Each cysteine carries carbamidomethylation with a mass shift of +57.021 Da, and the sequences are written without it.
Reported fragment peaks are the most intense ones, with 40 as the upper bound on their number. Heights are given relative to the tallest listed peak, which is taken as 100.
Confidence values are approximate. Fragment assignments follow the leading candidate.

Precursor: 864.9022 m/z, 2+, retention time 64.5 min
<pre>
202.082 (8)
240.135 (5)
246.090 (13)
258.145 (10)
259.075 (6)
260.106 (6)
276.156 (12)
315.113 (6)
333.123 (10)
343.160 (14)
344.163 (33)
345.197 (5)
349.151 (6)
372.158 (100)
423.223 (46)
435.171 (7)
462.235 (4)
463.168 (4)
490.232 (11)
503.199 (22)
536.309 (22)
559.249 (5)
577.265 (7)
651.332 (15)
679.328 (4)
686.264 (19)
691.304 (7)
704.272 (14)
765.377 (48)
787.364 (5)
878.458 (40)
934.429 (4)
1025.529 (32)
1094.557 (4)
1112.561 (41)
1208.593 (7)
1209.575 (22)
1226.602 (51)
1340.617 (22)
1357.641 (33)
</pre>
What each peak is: none made
Peptide matches: no reliable match

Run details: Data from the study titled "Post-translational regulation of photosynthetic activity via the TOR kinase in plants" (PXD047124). Sample: Nicotiana benthamiana. Protease: trypsin. The mass spectrometer used was Q Exactive, with HCD as the fragmentation method.